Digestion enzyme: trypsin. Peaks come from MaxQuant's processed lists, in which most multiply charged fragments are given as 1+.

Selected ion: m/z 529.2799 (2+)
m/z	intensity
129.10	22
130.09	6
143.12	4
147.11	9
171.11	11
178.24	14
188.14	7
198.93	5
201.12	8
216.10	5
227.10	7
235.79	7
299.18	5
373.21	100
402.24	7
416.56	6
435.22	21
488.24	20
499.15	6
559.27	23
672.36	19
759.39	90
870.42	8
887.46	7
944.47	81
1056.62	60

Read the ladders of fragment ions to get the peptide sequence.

The precursor has m/z 529.2799 and charge 2+, which gives a neutral mass of 1056.545 Da.

y fragments, read from the C-terminus, starting with one water and one proton (19.018):
y1 147.11: +128.09 = K
y3 373.21: +226.10 = a gap, perhaps E + P
y4 488.24: +115.03 = D
y5 559.27: +71.03 = A
y6 672.36: +113.09 = L/I
y7 759.39: +87.03 = S
y9 944.47: +185.08 = a gap, perhaps A + N, or G + Q
From the end of the y ladder to the whole peptide (MH+): 113.08 = L/I

Reading, N- to C-terminus: L[gap 185.08]SLAD[gap 226.10]K (unresolved stretches are given as masses). I and L are not distinguished.

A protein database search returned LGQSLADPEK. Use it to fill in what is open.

185.08 Da is GQ, whose residues add up to 185.080.
226.10 Da is PE, whose residues add up to 226.095.
Its calculated mass is 1056.545 Da, and the precursor gives 1056.545.

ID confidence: 99%
Peaks accounted for: y3 373.21; y7 759.39; y9 944.47; y5 559.27; y1-H2O 129.10; y8-H2O++ 435.22; y4 488.24; y6 672.36; b2 171.11; y1 147.11; y8-NH3 870.42; internal SL 201.12; internal PE 227.10; y1-NH3 130.09; internal QS 216.10; a2 143.12